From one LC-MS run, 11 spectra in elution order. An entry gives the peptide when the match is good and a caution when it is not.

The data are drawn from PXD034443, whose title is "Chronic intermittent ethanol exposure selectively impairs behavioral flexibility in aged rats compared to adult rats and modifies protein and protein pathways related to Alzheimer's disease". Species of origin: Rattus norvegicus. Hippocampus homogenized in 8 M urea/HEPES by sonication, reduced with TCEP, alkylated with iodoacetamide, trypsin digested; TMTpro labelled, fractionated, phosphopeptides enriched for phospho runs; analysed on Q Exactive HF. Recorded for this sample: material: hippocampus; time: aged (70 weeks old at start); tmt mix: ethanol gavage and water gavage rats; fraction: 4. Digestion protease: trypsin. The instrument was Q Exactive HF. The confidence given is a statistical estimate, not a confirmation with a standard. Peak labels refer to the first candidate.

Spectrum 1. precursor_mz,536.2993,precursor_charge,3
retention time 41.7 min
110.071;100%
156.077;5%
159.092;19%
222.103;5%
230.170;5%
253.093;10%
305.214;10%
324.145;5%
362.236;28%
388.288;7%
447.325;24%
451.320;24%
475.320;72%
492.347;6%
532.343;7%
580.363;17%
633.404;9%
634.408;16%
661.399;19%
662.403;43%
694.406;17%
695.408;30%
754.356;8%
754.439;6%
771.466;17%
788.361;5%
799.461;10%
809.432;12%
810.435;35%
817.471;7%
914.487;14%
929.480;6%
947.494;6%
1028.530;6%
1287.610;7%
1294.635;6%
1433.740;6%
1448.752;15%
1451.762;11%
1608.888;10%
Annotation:
110.071 → H immonium
159.092 → W immonium
253.093 → internal HN[Deamidated]
305.214 → intact tag
324.145 → internal WH
362.236 → b1
447.325 → a2
451.320 → y1
475.320 → b2
580.363 → y2
633.404 → a3
661.399 → b3
694.406 → y3
809.432 → y4
Peptide call: [TMTpro]-GIWHN[Deamidated]NEK[TMTpro] 98%
Modified residues: a TMTpro tag on the N-terminus, deamidation on N5 and a TMTpro tag on K8; Precursor mass error: +0.0 ppm; Intensity explained: 55%; Measured neutral mass: 1605.876 Da

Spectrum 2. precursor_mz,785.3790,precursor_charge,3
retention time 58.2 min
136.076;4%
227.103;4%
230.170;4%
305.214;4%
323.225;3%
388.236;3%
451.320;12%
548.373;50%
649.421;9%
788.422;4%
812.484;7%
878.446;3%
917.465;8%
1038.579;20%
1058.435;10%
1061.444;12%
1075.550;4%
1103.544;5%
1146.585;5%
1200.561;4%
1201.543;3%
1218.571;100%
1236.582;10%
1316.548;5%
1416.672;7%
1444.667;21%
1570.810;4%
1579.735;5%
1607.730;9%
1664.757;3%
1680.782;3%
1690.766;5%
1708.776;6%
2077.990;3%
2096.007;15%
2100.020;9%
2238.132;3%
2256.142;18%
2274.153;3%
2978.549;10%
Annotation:
136.076 → Y immonium
227.103 → internal PE
305.214 → intact tag
451.320 → y1
548.373 → y2
649.421 → y3
788.422 → b4-98
812.484 → y4
917.465 → b5-98
1038.579 → y6
1103.544 → b6-98
1218.571 → b7-98
1316.548 → b7
1444.667 → b9-98
1607.730 → b10-98
1708.776 → b11-98
Peptide call: [TMTpro]-S[Phospho]REEEWDPEYTPK[TMTpro] 95%
Modified residues: a TMTpro tag on the N-terminus, phosphorylation on S1 and a TMTpro tag on K13; Precursor mass error: +1.2 ppm; Intensity explained: 64%; Measured neutral mass: 2353.115 Da

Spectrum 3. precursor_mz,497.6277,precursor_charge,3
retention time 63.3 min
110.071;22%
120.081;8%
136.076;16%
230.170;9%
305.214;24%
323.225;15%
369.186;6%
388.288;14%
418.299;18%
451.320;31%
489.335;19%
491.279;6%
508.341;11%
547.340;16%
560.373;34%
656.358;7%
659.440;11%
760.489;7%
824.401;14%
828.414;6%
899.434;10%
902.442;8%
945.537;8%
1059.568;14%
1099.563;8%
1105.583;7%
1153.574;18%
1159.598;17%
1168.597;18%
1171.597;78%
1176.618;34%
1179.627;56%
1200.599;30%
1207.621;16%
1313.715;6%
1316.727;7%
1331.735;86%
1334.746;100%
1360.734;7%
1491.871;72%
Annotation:
305.214 → intact tag
418.299 → b1
451.320 → y1
508.341 → y2
547.340 → b2
Peptide call: [TMTpro]-LEIVSDGK[TMTpro] and a sodium ion in place of a proton (+21.982 Da), position not fixed by the fragments 40%; or other 60%
Measured neutral mass: 1489.861 Da

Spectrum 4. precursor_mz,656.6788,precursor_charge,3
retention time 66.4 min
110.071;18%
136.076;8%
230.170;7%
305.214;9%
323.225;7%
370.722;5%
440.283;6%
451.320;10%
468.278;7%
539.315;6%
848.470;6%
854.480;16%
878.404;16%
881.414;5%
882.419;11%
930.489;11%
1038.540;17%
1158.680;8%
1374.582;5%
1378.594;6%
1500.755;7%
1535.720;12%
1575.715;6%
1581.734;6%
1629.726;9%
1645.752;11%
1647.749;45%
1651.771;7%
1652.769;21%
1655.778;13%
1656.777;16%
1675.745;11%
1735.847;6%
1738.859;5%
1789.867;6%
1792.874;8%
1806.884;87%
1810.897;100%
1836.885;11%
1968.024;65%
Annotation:
136.076 → Y immonium
305.214 → intact tag
440.283 → a1
451.320 → y1
468.278 → b1
539.315 → b2
930.489 → b5
1038.540 → y6
1500.755 → y10
1968.024 → prec
Peptide call: [TMTpro]-YALYDATYETK[TMTpro] + a sodium ion in place of a proton (+21.982 Da) (site open) 35%; or other 65%
Measured neutral mass: 1967.015 Da

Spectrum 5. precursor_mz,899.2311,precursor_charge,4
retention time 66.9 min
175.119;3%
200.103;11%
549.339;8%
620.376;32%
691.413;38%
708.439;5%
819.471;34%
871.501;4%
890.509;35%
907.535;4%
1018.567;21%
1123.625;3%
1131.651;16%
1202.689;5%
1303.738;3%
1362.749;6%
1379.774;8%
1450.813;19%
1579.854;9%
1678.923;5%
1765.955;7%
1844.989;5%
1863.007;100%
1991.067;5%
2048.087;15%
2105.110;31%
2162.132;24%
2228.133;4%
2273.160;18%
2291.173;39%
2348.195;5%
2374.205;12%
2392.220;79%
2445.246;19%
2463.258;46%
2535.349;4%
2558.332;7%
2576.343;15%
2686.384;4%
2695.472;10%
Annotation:
175.119 → y1
200.103 → internal AQ
549.339 → b2
620.376 → b3
691.413 → b4
819.471 → b5
890.509 → b6
1018.567 → b7
1123.625 → y10-17
1131.651 → b8
1202.689 → b9
1303.738 → b10
1362.749 → y13-17
1379.774 → y13
1450.813 → y14
1579.854 → y15
1678.923 → y16
1765.955 → y17
1844.989 → y18-18
1863.007 → y18
1991.067 → y19
2048.087 → y20
2105.110 → y21
2162.132 → y22
2273.160 → y23-18
2291.173 → y23
2374.205 → y24-18
2392.220 → y24
2445.246 → y25-18
2463.258 → y25
2558.332 → y26-18
2576.343 → y26
2686.384 → y27-18
Peptide call: [TMTpro]-MLAAQAQLATQ[Deamidated]GGGQPSVEAPAAPRPTATQLTR 55%; or [TMTpro]-MLAAQAQLATQGGGQPSVEAPAAPRPTATQLTR as its M+1 isotope 35%; or [TMTpro]-MLAAQAQLATQGGGQ[Deamidated]PSVEAPAAPRPTATQLTR 10%
Measured neutral mass: 3592.895 Da

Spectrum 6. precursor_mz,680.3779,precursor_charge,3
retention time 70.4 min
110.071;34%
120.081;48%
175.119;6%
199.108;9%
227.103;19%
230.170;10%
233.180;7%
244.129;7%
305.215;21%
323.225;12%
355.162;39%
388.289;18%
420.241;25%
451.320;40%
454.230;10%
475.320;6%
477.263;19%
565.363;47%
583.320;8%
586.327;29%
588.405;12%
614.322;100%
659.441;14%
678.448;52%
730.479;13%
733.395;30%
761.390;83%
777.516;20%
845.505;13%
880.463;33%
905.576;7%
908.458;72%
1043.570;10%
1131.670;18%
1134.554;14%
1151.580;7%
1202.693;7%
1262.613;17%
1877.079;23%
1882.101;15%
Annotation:
110.071 → H immonium
120.081 → F immonium
199.108 → internal PE-28
227.103 → internal PE
305.215 → intact tag
355.162 → internal PEQ
420.241 → b1
451.320 → y1
454.230 → internal PEQV
477.263 → b2
565.363 → y2
586.327 → a3
614.322 → b3
678.448 → y3
733.395 → a4
761.390 → b4
777.516 → y4
880.463 → a5
905.576 → y5
908.458 → b5
1131.670 → y7
1134.554 → b7
1262.613 → b8
Peptide call: [TMTpro]-N[Deamidated]GHFFPEQVLNK[TMTpro] 99%
Modified residues: a TMTpro tag on the N-terminus, deamidation on N1 and a TMTpro tag on K12; Precursor mass error: -0.7 ppm; Intensity explained: 80%; Measured neutral mass: 2038.112 Da

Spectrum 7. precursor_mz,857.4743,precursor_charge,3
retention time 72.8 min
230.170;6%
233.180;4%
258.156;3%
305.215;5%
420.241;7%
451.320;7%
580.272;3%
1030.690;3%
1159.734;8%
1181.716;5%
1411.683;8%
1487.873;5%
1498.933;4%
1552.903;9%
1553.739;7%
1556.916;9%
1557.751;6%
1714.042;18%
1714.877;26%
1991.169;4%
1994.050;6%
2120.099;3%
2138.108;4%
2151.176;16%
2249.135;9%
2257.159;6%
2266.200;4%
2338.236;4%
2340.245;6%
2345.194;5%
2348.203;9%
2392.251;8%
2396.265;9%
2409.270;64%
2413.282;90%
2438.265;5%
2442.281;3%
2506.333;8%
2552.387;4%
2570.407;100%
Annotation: none made
Peptide call: no reliable match
Measured neutral mass: 2569.401 Da

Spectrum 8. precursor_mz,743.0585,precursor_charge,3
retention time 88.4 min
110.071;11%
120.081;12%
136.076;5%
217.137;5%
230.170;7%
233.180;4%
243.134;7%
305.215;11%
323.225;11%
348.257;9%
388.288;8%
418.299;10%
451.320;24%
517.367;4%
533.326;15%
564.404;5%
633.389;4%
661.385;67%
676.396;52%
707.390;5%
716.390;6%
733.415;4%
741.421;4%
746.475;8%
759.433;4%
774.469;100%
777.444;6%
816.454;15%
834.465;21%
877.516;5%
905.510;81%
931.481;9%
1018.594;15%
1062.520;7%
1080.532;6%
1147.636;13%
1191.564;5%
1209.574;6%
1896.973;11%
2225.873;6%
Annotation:
243.134 → internal IE
305.215 → intact tag
418.299 → b1
451.320 → y1
533.326 → b2
633.389 → a3
661.385 → b3
676.396 → y3
746.475 → a4
759.433 → y4-18
774.469 → b4
777.444 → y4
816.454 → y5-18
834.465 → y5
877.516 → a5
905.510 → b5
931.481 → y6-18
1018.594 → b6
1062.520 → y7-18
1080.532 → y7
1147.636 → b7
1191.564 → y8-18
1209.574 → y8
Peptide call: [TMTpro]-IDQLMIEMDGTE[Dehydrated]NK[TMTpro] 60%; or [TMTpro]-IDQLMIEMDGT[Dehydrated]ENK[TMTpro] 30%
Measured neutral mass: 2226.154 Da

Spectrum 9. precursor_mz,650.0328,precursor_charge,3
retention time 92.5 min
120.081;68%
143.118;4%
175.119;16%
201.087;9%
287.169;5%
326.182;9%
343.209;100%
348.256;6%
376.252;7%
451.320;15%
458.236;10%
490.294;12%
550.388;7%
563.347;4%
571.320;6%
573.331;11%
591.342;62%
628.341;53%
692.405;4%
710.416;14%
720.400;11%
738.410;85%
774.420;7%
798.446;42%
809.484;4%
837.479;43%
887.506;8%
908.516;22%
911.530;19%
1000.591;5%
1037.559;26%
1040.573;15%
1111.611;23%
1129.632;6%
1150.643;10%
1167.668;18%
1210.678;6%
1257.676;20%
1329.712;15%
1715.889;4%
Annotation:
120.081 → F immonium
143.118 → K(ac) immonium
175.119 → y1
201.087 → internal AE
326.182 → y3-17
343.209 → y3
348.256 → a1
376.252 → b1
458.236 → y4
490.294 → b2
563.347 → a3
571.320 → y5
573.331 → b3-18
591.342 → b3
628.341 → y6
710.416 → a4
720.400 → b4-18
738.410 → b4
798.446 → y7
809.484 → a5
837.479 → b5
908.516 → b6
911.530 → y8
1037.559 → b7
1040.573 → y9
1111.611 → y10
1150.643 → b8
1210.678 → y11
Peptide call: [TMTpro]-ANTFVAELK[Acetyl]GLDPAR 90%
Modified residues: a TMTpro tag on the N-terminus and acetylation on K9; Precursor mass error: +0.8 ppm; Intensity explained: 86%; Measured neutral mass: 1947.077 Da

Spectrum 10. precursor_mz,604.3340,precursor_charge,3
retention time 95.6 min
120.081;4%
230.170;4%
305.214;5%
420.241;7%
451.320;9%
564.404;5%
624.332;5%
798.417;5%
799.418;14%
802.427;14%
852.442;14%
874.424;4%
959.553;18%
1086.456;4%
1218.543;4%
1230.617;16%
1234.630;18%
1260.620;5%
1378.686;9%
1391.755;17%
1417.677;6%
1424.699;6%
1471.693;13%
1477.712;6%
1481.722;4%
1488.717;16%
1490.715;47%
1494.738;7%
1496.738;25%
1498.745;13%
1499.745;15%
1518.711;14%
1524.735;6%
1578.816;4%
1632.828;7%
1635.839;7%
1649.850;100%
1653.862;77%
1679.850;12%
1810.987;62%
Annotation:
120.081 → F immonium
305.214 → intact tag
420.241 → b1
451.320 → y1
564.404 → y2
624.332 → b3
852.442 → b5
959.553 → y5
1391.755 → y9
1810.987 → prec
Peptide call: [TMTpro]-DGFIDLMELK[TMTpro] plus a sodium ion in place of a proton (+21.982 Da), site not determined 40%; or other 60%
Measured neutral mass: 1809.980 Da

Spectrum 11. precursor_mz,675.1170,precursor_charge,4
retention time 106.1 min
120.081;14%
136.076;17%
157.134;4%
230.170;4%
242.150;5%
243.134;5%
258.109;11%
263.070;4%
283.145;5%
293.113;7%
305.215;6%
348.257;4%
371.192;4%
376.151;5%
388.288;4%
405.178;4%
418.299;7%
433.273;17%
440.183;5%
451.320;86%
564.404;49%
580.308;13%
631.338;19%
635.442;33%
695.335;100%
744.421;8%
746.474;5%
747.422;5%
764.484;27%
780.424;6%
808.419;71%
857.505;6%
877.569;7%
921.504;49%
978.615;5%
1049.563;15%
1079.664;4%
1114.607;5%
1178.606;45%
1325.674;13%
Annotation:
120.081 → F immonium
136.076 → Y immonium
242.150 → internal LQ
243.134 → internal LE
258.109 → internal QE
263.070 → internal M[Oxidation]D
293.113 → internal YE
305.215 → intact tag
371.192 → internal LQE
376.151 → internal M[Oxidation]DL
405.178 → internal QEF
433.273 → b1
440.183 → internal EFY
451.320 → y1
564.404 → y2
580.308 → b2
631.338 → b3-64
635.442 → y3
695.335 → b3
744.421 → b4-64
746.474 → y4-18
764.484 → y4
780.424 → a4
808.419 → b4
857.505 → b5-64
877.569 → y5
921.504 → b5
978.615 → y6
1049.563 → b6
1079.664 → y7
1114.607 → b7-64
1178.606 → b7
1325.674 → b8
Peptide call: [TMTpro]-QM[Oxidation]DLLQEFYETTLEALK[TMTpro] as its M+1 isotope 99%
Modified residues: a TMTpro tag on the N-terminus, oxidation on M2 and a TMTpro tag on K17; Intensity explained: 95%; Measured neutral mass: 2696.439 Da (M+1 peak)